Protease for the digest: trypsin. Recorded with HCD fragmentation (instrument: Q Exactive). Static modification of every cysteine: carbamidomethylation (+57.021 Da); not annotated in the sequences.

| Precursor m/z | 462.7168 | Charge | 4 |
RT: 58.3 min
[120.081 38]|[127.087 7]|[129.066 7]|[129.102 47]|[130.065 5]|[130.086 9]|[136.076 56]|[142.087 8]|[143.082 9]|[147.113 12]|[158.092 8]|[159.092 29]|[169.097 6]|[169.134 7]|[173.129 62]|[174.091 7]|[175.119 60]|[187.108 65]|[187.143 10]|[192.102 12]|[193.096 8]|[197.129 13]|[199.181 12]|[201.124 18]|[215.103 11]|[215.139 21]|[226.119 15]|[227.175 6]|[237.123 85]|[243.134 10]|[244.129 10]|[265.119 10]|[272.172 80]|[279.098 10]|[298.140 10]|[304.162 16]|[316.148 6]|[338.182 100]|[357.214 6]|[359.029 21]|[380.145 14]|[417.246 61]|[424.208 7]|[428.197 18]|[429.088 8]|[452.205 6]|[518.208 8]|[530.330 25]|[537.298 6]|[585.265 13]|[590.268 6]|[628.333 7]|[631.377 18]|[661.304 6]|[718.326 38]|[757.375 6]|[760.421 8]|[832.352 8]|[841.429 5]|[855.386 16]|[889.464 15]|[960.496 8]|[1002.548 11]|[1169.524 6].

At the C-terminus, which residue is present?
Arginine (R).

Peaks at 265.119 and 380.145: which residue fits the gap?
The gap comes to 115.026. The residue that fits is aspartate (D), residue mass 115.027.

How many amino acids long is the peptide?
Residues: 16.

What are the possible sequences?
TYDVTVGAWHGAHDYR (99%)

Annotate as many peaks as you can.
{"136.076": "Imm-Y", "158.092": "y1-NH3", "159.092": "Imm-W", "175.119": "y1", "237.123": "a2", "265.119": "b2", "298.140": "int DVT-H2O", "316.148": "int DVT", "338.182": "y2", "357.214": "int VTVG", "380.145": "b3", "428.197": "y7++", "452.205": "int GAWH", "585.265": "y10++", "590.268": "y4", "661.304": "y5", "718.326": "y6", "855.386": "y7", "1169.524": "y10"}

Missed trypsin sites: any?
None present.

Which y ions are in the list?
y1, y2, y4, y5, y6, y7 and y10.